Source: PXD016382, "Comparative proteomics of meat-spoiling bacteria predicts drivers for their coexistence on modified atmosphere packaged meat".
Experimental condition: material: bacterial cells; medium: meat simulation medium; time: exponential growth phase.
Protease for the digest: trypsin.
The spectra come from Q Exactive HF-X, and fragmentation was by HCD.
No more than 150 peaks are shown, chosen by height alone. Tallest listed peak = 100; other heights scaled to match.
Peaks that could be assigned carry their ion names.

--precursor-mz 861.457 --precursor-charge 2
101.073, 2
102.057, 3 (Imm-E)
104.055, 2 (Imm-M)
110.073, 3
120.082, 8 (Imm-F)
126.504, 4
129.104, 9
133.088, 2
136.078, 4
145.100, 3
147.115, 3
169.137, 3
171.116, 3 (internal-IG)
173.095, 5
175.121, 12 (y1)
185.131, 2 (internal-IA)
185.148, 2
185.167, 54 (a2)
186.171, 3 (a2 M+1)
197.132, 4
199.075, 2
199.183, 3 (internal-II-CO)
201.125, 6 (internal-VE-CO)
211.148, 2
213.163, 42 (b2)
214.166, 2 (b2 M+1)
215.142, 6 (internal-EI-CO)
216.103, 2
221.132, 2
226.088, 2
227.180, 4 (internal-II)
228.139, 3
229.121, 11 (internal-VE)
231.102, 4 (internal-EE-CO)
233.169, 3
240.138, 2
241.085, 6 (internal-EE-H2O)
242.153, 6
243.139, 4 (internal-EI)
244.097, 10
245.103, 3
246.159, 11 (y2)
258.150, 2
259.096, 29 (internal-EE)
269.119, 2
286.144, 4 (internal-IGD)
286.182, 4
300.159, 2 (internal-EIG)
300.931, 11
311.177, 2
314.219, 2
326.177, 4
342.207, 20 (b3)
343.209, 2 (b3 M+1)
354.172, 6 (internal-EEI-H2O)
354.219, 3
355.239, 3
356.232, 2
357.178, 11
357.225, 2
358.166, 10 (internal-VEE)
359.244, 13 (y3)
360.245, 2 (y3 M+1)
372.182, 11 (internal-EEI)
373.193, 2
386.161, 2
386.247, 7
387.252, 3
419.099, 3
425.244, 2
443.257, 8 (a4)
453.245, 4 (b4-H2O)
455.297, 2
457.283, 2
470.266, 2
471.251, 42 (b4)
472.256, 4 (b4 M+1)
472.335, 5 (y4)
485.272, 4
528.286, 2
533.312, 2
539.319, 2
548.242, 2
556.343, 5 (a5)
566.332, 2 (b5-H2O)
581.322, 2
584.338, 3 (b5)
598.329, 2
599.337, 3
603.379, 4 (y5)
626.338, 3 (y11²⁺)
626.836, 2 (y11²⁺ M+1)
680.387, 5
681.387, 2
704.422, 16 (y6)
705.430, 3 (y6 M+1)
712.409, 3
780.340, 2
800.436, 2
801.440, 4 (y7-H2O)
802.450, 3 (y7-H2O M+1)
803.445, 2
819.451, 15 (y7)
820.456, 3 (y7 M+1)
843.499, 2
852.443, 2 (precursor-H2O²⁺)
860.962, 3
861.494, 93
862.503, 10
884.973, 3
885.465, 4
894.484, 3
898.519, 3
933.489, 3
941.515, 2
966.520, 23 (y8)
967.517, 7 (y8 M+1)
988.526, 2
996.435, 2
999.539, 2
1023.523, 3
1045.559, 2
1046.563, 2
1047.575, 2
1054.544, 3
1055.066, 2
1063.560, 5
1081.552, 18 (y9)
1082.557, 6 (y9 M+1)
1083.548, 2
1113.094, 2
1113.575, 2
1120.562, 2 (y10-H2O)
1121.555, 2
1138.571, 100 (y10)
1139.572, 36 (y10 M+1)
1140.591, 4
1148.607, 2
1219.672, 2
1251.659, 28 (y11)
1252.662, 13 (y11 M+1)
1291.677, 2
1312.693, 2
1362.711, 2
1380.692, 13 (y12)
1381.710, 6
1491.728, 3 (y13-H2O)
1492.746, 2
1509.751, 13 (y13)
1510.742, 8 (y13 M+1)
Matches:
1. LVEEIGDFDTMIIAR, probability 99%
Mods: none; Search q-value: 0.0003; Source protein: Exodeoxyribonuclease 7 large subunit (xseA, A0A2R8A1P5); Protein positions: 188-202; Protein's organism: Carnobacterium divergens; Precursor neutral mass: 1720.899 Da